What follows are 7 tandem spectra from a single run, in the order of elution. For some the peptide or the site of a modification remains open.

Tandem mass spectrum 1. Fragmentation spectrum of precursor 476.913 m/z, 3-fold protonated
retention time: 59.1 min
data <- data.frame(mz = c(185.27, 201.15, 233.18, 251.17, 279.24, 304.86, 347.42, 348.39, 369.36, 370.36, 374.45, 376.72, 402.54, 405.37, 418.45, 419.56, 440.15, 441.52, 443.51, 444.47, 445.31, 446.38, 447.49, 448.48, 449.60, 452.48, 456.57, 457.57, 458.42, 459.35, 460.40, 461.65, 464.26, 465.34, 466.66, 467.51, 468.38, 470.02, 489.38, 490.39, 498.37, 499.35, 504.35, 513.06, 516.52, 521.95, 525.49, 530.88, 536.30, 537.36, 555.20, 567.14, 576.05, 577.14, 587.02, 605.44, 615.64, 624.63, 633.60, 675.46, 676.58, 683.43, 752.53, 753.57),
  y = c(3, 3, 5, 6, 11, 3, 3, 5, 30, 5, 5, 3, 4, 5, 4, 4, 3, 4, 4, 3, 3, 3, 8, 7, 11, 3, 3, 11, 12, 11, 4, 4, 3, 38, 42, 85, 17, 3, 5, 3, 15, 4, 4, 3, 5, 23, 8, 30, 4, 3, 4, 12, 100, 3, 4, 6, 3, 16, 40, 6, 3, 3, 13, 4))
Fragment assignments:
y3 369.36
y4 498.37
y6 683.43
y8²⁺ 447.49
y9²⁺ 525.49
y10²⁺ 576.05
y11²⁺ 633.60
b2 279.24
b4 536.30
b8²⁺ 466.66
b9²⁺ 530.88
y10-H2O²⁺ 567.14
y11-H2O²⁺ 624.63
b8-H2O²⁺ 457.57
b9-H2O²⁺ 521.95
a2 251.17
y3 isotope 370.36
y4 isotope 499.35
Ranked matches:
1) YN[Deamidated]TRPLGQEPPR (confidence 90%)
Calculated mass: 1427.7157 Da
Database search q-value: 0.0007
Protein's organism: Homo sapiens

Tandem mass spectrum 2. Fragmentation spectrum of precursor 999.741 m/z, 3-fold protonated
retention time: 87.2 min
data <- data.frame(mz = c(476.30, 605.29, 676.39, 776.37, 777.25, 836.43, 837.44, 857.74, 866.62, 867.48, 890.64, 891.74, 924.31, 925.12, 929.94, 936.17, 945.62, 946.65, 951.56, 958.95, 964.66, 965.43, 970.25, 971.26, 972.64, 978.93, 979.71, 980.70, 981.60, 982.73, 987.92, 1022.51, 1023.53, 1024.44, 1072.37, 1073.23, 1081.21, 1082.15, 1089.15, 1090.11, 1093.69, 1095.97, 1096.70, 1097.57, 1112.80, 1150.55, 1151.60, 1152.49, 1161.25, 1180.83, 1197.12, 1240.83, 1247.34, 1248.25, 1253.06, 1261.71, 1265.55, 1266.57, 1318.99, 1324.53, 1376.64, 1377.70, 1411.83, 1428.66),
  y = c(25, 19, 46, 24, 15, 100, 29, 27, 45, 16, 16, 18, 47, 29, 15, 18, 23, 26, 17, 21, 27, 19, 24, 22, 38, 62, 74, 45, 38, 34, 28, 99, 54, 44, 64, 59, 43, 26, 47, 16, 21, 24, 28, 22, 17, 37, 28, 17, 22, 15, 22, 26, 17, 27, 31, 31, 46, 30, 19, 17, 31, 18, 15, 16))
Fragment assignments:
y4 476.30
y5 605.29
y6 676.39
y7 836.43
y8 1022.51
y10 1150.55
y11 1265.55
y12 1428.66
b9 946.65
b16²⁺ 924.31
b21²⁺ 1197.12
b22²⁺ 1261.71
b23²⁺ 1318.99
b24²⁺ 1376.64
b14-H2O²⁺ 776.37
y7 isotope 837.44
y8 isotope 1023.53
y10 isotope 1151.60
y11 isotope 1266.57
Ranked matches:
1) GRLN[Deamidated]M[Oxidation]QTGATEDDYYDGAWC[Carbamidomethyl]AEDDAR (confidence 40%)
2) GRLNM[Oxidation]QTGATEDDYYDGAWC[Carbamidomethyl]AEDDAR picked at isotope +1 (confidence 40%)
3) GRLNM[Oxidation]Q[Deamidated]TGATEDDYYDGAWC[Carbamidomethyl]AEDDAR (confidence 15%)
Protein's organism: Homo sapiens

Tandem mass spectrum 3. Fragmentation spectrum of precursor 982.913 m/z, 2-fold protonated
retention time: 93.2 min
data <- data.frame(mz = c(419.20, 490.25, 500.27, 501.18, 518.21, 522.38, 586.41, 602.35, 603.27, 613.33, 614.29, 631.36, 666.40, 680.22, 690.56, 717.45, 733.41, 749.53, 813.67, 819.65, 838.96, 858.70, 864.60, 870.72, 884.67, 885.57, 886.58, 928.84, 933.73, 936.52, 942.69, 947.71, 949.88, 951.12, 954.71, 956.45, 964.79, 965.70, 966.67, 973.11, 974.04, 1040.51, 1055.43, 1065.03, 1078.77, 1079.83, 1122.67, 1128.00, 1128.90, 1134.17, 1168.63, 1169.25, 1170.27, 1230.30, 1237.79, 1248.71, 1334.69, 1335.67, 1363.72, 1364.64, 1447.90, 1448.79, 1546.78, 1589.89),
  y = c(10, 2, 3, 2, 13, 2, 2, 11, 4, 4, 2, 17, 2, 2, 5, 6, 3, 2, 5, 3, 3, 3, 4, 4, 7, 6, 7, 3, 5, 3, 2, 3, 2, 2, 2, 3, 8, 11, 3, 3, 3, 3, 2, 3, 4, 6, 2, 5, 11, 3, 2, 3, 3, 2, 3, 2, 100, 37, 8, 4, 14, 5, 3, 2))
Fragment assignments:
y5 602.35
y6 717.45
y7 864.60
y9 1122.67
y11 1334.69
y12 1447.90
y13 1546.78
b3 419.20
b4 518.21
b5 631.36
b10 1248.71
b11 1363.72
b4-H2O 500.27
b5-H2O 613.33
a4 490.25
parent-H2O²⁺ 974.04
b5-H2O isotope 614.29
y11 isotope 1335.67
b11 isotope 1364.64
y12 isotope 1448.79
Ranked matches:
1) C[Carbamidomethyl]EEVIPDEEFDPQN[Deamidated]SR (confidence 55%)
2) C[Carbamidomethyl]EEVIPDEEFDPQ[Deamidated]NSR (confidence 45%)
Protein's organism: Homo sapiens

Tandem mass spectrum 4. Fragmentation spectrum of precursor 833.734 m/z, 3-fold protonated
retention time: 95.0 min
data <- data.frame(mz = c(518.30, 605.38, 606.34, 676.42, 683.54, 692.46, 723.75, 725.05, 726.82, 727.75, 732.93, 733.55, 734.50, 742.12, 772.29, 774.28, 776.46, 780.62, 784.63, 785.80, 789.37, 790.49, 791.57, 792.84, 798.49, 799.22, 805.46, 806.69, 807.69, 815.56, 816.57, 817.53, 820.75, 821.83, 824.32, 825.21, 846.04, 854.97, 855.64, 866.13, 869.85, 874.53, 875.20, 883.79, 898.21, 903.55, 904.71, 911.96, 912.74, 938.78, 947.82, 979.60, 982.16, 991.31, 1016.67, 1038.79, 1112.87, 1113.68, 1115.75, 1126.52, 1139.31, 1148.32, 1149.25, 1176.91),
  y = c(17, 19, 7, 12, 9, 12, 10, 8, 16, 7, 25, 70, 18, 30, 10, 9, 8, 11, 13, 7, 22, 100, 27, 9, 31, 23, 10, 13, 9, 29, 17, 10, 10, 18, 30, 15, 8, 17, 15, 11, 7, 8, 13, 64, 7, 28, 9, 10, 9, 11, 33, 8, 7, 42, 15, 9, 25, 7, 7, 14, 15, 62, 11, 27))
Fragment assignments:
y5 518.30
y6 605.38
y7 676.42
y8 733.55
y9 790.49
y10 903.55
y11 1016.67
y12 1115.75
b12²⁺ 692.46
b13²⁺ 742.12
b14²⁺ 798.49
b15²⁺ 854.97
b16²⁺ 883.79
b17²⁺ 911.96
b18²⁺ 947.82
b19²⁺ 991.31
b21²⁺ 1112.87
b22²⁺ 1148.32
b23²⁺ 1176.91
b7-H2O 805.46
b12-H2O²⁺ 683.54
b13-H2O²⁺ 732.93
b15-H2O²⁺ 846.04
b16-H2O²⁺ 874.53
b19-H2O²⁺ 982.16
y6 isotope 606.34
y8 isotope 734.50
y9 isotope 791.57
y10 isotope 904.71
Ranked matches:
1) RSSLSYEDADC[Carbamidomethyl]VVIIGGASNEAGK picked at isotope +1 (confidence 99%)
Calculated mass: 2497.1755 Da
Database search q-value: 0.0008
Protein's organism: Homo sapiens

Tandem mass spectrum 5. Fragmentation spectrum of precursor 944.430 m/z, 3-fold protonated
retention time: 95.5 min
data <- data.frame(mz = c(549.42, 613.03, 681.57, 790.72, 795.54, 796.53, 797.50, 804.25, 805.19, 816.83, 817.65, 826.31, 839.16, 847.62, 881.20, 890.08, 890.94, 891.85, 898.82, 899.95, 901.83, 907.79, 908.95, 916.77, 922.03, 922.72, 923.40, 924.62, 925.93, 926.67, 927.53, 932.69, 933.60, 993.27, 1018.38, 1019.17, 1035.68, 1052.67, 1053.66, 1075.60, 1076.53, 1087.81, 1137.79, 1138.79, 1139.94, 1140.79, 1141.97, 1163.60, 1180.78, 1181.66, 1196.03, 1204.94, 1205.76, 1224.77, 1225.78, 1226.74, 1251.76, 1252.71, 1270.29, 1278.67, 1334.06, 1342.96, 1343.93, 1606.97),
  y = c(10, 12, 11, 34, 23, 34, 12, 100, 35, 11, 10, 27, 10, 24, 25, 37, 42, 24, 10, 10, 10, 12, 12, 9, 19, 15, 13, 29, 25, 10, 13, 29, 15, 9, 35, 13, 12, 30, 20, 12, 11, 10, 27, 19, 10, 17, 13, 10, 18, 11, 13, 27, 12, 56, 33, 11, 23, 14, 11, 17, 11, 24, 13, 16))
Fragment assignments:
y5 681.57
y6 796.53
y7 924.62
y8 1053.66
y9 1181.66
y10 1252.71
y13²⁺ 804.25
b5 549.42
b11 1137.79
b12 1224.77
b12²⁺ 613.03
b15²⁺ 790.72
b16²⁺ 826.31
b17²⁺ 890.08
b19²⁺ 1018.38
b21²⁺ 1140.79
b23²⁺ 1278.67
y14-H2O²⁺ 839.16
b17-H2O²⁺ 881.20
y6 isotope 797.50
b11 isotope 1138.79
b12 isotope 1225.78
Ranked matches:
1) SFGTRPLSSGFSPEEAQQ[Deamidated]QDEEFEK (confidence 40%)
2) SFGTRPLSSGFSPEEAQ[Deamidated]QQDEEFEK (confidence 25%)
3) SFGTRPLSSGFSPEEAQQQDEEFEK picked at isotope +1 (confidence 10%)
4) SFGTRPLSSGFSPEEAQQQ[Deamidated]DEEFEK (confidence 10%)
Protein's organism: Homo sapiens

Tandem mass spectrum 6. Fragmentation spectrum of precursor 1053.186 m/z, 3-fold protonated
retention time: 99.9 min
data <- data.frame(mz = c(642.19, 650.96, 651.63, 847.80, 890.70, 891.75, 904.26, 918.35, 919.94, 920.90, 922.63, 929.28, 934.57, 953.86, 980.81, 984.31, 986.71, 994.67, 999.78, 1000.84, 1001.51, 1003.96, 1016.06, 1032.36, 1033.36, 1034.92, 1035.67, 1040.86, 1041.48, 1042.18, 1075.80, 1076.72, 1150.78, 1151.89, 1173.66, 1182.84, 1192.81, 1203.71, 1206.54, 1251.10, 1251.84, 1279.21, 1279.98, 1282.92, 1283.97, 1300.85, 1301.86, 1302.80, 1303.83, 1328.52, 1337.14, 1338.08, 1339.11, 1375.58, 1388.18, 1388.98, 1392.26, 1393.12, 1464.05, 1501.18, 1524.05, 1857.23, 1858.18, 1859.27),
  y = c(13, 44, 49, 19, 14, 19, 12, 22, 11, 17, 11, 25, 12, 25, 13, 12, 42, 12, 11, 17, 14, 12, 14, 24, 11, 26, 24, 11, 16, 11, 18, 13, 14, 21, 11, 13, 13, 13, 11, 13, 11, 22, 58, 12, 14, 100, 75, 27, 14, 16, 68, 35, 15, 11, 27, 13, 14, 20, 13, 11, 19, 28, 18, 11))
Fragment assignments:
y8 890.70
y10 1075.80
y12 1203.71
y13 1300.85
y13²⁺ 650.96
y16²⁺ 847.80
y17²⁺ 904.26
y23²⁺ 1251.10
y24²⁺ 1279.21
y25³⁺ 891.75
y26³⁺ 934.57
b9 922.63
b11 1150.78
b14 1464.05
b17 1857.23
b17²⁺ 929.28
y13-H2O 1282.92
y10 isotope 1076.72
y13 isotope 1301.86
b17 isotope 1858.18
Ranked matches:
1) LSGVQDGHQDISLLYTEPGAGQTHTAASFR picked at isotope +1 (confidence 85%)
2) anything else (confidence 15%)
Calculated mass: 3155.5272 Da
Protein's organism: Homo sapiens

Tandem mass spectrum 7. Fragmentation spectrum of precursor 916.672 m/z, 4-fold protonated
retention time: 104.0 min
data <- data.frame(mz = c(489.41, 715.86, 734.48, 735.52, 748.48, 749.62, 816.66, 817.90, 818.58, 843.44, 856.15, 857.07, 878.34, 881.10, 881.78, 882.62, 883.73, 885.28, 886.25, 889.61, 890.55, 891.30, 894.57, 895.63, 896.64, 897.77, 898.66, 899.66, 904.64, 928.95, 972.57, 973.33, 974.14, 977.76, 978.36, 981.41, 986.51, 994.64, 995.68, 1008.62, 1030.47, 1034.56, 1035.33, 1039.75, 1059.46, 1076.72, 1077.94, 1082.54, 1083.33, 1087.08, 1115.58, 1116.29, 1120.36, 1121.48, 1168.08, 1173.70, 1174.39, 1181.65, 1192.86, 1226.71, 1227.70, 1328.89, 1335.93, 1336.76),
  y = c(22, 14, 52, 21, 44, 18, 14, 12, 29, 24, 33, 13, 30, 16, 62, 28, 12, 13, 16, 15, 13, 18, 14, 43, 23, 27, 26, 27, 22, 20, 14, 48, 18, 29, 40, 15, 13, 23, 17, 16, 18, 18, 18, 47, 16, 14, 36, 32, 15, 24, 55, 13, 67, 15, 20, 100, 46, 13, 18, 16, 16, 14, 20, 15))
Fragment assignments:
y6 748.48
y7 895.63
y8 1008.62
b5 489.41
b9 843.44
b26²⁺ 1328.89
b31³⁺ 1077.94
b32³⁺ 1115.58
b21²⁺ or b30³⁺ 1034.56
y17²⁺ or y29³⁺ 1059.46
y6 isotope 749.62
y7 isotope 896.64
Ranked matches:
1) GKGFVPAGESSSEAGGENYKDADEC[Carbamidomethyl]LLFGQEIC[Propionamide]K (confidence 35%)
2) anything else (confidence 65%)

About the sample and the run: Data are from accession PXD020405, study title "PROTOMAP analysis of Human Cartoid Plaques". The biological source of the sample is Homo sapiens. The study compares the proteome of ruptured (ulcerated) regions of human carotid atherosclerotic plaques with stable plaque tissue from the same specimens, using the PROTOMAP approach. Recorded for this sample: material: carotid atherosclerotic plaque tissue; clinical group: carotid atherosclerosis; method: SDS-PAGE in-gel tryptic digest, label-free LC-MS/MS; fraction: gel band 2. Protease: trypsin. Ions fragmented via CID. Fragments were measured at unit resolution, so match them within 0.5 m/z.